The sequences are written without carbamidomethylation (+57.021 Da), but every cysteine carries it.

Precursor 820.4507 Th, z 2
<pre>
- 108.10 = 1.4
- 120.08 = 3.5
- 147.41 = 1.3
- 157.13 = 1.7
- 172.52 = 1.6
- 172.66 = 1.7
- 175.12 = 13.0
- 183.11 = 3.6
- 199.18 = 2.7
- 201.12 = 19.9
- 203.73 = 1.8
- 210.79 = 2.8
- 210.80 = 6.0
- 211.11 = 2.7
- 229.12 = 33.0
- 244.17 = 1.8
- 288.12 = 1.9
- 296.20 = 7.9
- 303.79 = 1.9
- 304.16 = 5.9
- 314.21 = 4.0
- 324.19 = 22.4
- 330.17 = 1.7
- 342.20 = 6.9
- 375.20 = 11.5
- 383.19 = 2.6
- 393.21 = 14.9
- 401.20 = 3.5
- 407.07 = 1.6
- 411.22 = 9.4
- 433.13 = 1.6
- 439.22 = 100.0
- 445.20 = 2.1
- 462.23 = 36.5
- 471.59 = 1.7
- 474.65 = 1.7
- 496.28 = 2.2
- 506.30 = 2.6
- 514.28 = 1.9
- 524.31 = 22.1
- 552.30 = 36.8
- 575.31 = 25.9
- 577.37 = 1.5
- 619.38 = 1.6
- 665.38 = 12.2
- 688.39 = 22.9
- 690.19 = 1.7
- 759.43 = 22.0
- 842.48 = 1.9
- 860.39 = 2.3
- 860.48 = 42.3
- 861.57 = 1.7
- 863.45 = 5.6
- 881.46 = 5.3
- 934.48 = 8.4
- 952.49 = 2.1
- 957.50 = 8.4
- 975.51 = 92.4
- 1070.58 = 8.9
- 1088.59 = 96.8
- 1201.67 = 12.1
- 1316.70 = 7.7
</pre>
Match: [-17.0265]-QVLDILDTALLSAER, probability 99%
Molecular formula: C72H122N18O25
Calculated monoisotopic mass: 1638.8829 Da
Precursor mass error: +2.4 ppm
Share of listed intensity explained: 91%
From protein: Uncharacterized protein LOC116293368 (LOC116293368, A0A6P8HNP7)
Order not fixed by the main ion series: Q1-V2
Explained peaks: b4 at 439.22 | y10 at 1088.59 | y9 at 975.51 | y8 at 860.48 | b5 at 552.30 | y4 at 462.23 | LD internal at 229.12 | y5 at 575.31 | y6 at 688.39 | b3 at 324.19 | a5 at 524.31 | y7 at 759.43 | LS internal at 201.12 | y1 at 175.12 | b6 at 665.38 | y11 at 1201.67 | y3 at 375.20 | a4 at 411.22 | y10-H2O at 1070.58 | b9-H2O at 934.48 | y9-H2O at 957.50 | a3 at 296.20 | y12 at 1316.70 | LDI internal at 342.20 | y2 at 304.16 | b8-H2O at 863.45 | b8 at 881.46 | LLS internal at 314.21 | a2 at 183.11 | LDTA internal at 401.20 | b2 at 211.11 | y4-NH3 at 445.20 | b9 at 952.49 | DTA internal at 288.12 | LDT internal at 330.17

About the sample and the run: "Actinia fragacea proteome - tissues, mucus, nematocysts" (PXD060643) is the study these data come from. The sample under study is from Actinia fragacea. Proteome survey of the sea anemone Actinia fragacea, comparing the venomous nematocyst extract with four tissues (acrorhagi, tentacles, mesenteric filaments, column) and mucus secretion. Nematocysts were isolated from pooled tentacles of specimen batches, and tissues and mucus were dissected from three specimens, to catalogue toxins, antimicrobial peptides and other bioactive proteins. Recorded for this sample: material: nematocysts; extract: SDT buffer protein extract, trypsin digest. Cleavage enzyme: trypsin. Acquisition was done on Q Exactive HF.